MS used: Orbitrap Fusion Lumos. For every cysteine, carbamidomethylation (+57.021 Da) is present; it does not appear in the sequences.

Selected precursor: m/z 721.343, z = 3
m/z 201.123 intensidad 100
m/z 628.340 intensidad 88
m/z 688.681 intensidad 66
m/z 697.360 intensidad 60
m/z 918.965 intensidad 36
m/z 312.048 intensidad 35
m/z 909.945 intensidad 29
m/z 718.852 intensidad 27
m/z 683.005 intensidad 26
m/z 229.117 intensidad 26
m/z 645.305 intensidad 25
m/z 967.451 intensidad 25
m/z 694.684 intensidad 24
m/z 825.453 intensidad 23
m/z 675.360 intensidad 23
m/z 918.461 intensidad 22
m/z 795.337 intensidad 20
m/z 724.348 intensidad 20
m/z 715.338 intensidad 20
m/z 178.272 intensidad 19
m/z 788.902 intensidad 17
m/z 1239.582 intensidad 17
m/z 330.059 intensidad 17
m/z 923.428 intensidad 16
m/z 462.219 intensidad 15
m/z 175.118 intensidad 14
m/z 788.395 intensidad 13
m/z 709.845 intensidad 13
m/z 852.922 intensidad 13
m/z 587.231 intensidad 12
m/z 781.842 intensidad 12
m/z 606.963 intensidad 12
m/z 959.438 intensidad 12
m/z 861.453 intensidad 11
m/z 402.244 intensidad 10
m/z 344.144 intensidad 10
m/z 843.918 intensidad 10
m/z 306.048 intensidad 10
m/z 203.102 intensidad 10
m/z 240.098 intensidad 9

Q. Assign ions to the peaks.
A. 175.12 (y1+), 201.12 (a2+), 229.12 (b2+), 344.14 (b3+), 402.24 (y3+), 462.22 (y7++), 587.23 (b5+), 606.96 (y15+++), 628.34 (y5+), 645.31 (y16+++), 683.01 (y17+++), 688.68 (p-H3PO4+++), 697.36 (y6-H3PO4+), 718.85 (b13-H3PO4++), 724.35 (y12++), 788.40 (y13++), 788.90 (y13++ isotope), 795.34 (y6+), 825.45 (y7-H3PO4+), 843.92 (y14-H2O++), 852.92 (y14++), 909.95 (y15++), 918.46 (y16-H3PO4++), 918.97 (y16-H3PO4++ isotope), 923.43 (y7+), 967.45 (y16++), 1239.58 (b11+)

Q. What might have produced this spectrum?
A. DIDNEKGPEQLKS[Phospho]PEVQR
Confidence in the match: 0.99